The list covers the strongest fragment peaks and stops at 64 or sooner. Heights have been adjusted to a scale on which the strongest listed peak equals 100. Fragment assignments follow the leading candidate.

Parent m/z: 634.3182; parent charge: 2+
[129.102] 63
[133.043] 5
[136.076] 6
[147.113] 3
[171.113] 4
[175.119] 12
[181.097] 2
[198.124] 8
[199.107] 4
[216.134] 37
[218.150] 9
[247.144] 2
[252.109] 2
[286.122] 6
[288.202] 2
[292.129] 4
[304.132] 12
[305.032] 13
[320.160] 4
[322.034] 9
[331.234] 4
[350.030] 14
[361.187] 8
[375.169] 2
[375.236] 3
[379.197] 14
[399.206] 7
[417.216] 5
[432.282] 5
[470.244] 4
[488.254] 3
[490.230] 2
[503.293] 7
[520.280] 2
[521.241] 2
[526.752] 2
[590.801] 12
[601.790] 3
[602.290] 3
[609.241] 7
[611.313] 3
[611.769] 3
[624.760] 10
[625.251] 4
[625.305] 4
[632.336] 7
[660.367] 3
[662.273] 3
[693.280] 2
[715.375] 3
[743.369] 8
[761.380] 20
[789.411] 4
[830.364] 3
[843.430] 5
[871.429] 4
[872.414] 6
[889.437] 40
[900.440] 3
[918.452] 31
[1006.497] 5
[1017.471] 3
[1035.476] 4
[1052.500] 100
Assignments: y1 = 175.119, y2 = 288.202, y3 = 375.236, y4 = 503.293, y5 = 632.336, y6 = 761.380, y7 = 889.437, y8 = 1052.500, y8++ = 526.752, y9++ = 590.801, b2 = 216.134, b3 = 379.197, y6-H2O = 743.369, y7-H2O = 871.429, y7-NH3 = 872.414, y8-NH3 = 1035.476, b2-H2O = 198.124, b2-NH3 = 199.107, b3-H2O = 361.187, b4-NH3 = 490.230, int. YQ = 292.129, imm Y = 136.076
Best hit: SKYQT[Formyl]EQSLR (good, 90%)
Monoisotopic mass: 1266.6204 Da | Precursor error: +1.1 ppm | Matched intensity: 52% | Backbone bonds with an ion: 9 of 9 | Observed mass: 1266.622 Da

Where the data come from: Species of origin: Homo sapiens. Conditions of this sample: material: laser-microdissected glomeruli from FFPE kidney allograft biopsy. The proteins had been digested by trypsin. The instrument in this experiment was Orbitrap Fusion Lumos.